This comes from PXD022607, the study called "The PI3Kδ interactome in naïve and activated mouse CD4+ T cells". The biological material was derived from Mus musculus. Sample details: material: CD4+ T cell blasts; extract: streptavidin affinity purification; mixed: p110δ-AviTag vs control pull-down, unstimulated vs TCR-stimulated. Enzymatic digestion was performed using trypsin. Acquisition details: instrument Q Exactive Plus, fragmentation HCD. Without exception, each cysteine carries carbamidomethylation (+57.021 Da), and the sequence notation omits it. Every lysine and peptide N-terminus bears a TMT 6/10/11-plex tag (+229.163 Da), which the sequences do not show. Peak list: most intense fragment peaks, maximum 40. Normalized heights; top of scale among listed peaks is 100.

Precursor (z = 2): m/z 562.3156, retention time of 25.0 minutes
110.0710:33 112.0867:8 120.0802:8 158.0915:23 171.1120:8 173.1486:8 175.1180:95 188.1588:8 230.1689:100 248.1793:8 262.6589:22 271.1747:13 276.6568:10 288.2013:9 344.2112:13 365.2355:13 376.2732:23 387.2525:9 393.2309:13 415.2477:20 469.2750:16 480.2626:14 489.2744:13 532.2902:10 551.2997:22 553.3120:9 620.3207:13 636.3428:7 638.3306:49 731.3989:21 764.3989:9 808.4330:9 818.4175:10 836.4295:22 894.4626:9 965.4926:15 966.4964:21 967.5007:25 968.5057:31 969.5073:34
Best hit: YSASPTLR
How sure: confident, 99%
PTMs: only the fixed ones
Molecular formula: C47[13C]4H83N12[15N]O15
Matched intensity: 57%
Backbone bonds with an ion: 6 of 7
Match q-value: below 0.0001
Residues the ladder does not order: P5-T6
Matched peaks: 112.0867 is immonium R-NH3; 158.0915 is y1-NH3; 175.1180 is y1; 230.1689 is intact tag; 271.1747 is y2-NH3; 288.2013 is y2; 365.2355 is a1; 393.2309 is b1; 469.2750 is y4-NH3; 480.2626 is b2; 551.2997 is b3; 553.3120 is parent-H2O 2+; 620.3207 is b4-H2O; 638.3306 is b4; 731.3989 is y7; 808.4330 is a6; 818.4175 is b6-H2O; 836.4295 is b6